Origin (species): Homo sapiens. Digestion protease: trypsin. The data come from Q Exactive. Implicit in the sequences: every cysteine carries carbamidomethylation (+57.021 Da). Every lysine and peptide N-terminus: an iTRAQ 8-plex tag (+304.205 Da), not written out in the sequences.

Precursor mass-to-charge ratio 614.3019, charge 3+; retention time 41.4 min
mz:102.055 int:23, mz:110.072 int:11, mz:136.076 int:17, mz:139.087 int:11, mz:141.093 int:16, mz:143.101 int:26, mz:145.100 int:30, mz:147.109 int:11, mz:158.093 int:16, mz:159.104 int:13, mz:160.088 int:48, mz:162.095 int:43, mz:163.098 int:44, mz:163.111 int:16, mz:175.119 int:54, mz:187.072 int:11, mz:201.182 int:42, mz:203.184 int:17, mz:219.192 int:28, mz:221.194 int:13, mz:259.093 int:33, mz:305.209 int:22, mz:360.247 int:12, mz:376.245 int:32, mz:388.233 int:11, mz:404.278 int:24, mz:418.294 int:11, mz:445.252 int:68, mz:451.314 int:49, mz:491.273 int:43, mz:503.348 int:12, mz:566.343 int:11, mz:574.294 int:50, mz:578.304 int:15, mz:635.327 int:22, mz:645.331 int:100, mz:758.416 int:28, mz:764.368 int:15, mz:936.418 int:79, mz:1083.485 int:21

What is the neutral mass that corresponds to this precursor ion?
Evaluating 3 × (m/z − 1.00728) gives 1839.884 Da.

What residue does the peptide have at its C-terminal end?
Arginine (R)

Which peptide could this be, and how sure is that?
1. ADSGEGDFLAEGGGVR, 0.99

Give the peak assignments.
175.119 y1 | 388.233 y4 | 445.252 y5 | 574.294 y6 | 645.331 y7 | 758.416 y8 | 376.245 b1 | 491.273 b2 | 578.304 b3 | 635.327 b4 | 764.368 b5 | 936.418 b7 | 1083.485 b8 | 158.093 y1-17 | 187.072 internal GE | 102.055 immonium E | 305.209 tag ion

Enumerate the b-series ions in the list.
b1, b2, b3, b4, b5, b7 and b8.

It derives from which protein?
Fibrinogen alpha chain (FGA, P02671), residues 20 to 35.

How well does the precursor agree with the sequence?
Using the theoretical m/z of 614.3041, one obtains an error of -3.6 ppm.

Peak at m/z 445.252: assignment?
Ion: y5. m/z: 445.252. Corresponds to the last 5 residues (GGGVR), charge 1+.